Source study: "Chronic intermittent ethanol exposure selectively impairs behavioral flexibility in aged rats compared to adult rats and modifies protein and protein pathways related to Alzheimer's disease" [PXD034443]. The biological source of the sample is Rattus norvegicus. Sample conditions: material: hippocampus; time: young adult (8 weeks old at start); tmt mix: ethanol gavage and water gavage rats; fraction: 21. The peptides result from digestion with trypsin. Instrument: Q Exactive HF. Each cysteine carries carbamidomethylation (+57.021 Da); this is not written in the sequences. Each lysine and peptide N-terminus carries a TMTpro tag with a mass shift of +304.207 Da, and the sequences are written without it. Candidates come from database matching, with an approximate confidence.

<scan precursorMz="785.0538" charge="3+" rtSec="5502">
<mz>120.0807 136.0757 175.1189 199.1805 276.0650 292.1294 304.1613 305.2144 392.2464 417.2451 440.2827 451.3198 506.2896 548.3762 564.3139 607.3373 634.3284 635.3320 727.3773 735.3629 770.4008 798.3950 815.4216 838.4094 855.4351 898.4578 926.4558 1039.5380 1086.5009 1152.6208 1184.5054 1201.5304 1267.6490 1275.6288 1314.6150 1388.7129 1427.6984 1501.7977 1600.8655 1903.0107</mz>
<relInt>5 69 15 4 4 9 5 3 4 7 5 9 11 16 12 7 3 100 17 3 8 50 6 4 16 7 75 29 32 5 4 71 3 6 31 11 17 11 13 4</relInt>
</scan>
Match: SNEYQLIDCAQYFLER, almost certain
Calculated mass: 2352.1381 Da
Share of listed intensity explained: 85%
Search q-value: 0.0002
Taxon: Rattus norvegicus
Neutral mass: 2352.140 Da
Stretches of unproven order: C9-A10
Identified fragments:
y1	175.1189
y2	304.1613
y3	417.2451
y4	564.3139
y5	727.3773
y6	855.4351
y8	1086.5009
y9	1201.5304
y10	1314.6150
b1	392.2464
b2	506.2896
b3	635.3320
b4	798.3950
b5	926.4558
b6	1039.5380
b7	1152.6208
b8	1267.6490
y6-17	838.4094
y9-17	1184.5054
a3	607.3373
a4	770.4008
a5	898.4578
internal DC	276.0650
internal YQ	292.1294
imm. F	120.0807
imm. Y	136.0757
cleaved tag	305.2144